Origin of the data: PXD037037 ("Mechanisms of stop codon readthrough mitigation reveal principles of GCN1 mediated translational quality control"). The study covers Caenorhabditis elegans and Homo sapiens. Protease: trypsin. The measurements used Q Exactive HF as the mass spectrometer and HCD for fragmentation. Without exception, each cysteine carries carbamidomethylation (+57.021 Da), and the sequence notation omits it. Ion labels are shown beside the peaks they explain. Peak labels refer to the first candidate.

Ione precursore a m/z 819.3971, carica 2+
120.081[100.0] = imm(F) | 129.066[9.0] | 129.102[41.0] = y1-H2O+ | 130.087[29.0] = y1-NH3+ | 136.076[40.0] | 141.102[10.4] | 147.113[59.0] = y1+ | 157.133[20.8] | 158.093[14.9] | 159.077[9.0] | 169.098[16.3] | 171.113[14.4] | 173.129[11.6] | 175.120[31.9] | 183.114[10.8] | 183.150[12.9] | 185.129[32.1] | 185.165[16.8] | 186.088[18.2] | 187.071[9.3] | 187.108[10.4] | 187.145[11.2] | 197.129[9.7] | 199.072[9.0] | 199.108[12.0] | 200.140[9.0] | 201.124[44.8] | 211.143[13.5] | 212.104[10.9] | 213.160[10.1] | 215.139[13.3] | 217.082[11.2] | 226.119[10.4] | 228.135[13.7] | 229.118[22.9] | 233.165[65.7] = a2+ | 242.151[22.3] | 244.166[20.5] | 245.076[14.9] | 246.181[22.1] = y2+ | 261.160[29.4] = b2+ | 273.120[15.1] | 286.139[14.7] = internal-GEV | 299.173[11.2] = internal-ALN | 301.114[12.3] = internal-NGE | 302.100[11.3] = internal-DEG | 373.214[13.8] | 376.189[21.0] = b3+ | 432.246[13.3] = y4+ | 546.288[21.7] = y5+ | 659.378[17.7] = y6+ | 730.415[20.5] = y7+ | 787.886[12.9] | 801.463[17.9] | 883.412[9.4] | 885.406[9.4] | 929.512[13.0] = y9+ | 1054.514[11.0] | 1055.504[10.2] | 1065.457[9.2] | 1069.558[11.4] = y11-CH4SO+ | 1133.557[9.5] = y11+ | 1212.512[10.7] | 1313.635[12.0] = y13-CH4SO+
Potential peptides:
- FLDEGM[+15.9949]QAALNGEVK (confidence 99%)
Elemental formula: C70H112N18O25S | Calculated monoisotopic mass: 1636.7767 Da | Matched intensity: 45% | Cleavages seen: 10 of 14 | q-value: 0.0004 | From protein: MItoGuArdin homolog (miga-1, Q21096) | Location: 242-256 | Observed mass: 1636.780 Da